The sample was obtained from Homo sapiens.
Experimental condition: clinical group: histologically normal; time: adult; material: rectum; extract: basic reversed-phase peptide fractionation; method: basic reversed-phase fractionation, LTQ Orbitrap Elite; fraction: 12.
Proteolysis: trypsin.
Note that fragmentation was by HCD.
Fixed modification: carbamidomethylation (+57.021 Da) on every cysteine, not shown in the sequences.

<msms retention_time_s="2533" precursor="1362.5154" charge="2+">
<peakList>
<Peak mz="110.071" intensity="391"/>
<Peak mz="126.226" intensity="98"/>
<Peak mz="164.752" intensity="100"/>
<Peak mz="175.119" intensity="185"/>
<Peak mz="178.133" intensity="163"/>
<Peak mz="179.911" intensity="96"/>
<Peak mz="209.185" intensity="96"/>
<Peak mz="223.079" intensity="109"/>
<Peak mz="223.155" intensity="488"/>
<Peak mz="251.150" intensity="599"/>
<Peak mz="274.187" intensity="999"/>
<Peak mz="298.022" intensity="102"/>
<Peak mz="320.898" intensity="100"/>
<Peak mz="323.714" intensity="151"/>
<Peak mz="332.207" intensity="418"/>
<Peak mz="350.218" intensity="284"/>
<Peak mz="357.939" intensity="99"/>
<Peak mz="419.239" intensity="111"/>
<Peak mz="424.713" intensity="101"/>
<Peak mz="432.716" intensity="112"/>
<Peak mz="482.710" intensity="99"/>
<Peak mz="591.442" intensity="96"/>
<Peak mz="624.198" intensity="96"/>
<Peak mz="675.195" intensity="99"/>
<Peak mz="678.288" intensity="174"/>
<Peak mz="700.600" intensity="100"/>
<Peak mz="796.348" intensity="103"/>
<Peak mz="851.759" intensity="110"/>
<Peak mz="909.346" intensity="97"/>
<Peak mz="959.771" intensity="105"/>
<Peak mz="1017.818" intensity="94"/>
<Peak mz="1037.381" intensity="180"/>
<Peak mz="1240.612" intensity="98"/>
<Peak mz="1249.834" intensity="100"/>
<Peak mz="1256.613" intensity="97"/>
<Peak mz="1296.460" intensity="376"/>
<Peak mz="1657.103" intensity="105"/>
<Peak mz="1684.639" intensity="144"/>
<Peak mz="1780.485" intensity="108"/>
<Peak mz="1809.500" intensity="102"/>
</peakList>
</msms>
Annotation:
110.071  imm(H)
175.119  y1
223.155  a2
251.150  b2
274.187  y2
332.207  b3-18
350.218  b3
678.288  y5
796.348  b7
1037.381  y8
1296.460  y11
Candidates, best first:
* HLVCNGDQDCLDGSDEDDCEDVR as its M+1 isotope: 90%
PTMs: only the fixed ones | Formula: C103H159N33O48S3 | Theoretical neutral mass: 2722.0177 Da | Bond coverage: 8 of 22 | From protein: Complement component C8 alpha chain (C8A, P07357) | Protein positions: 112-134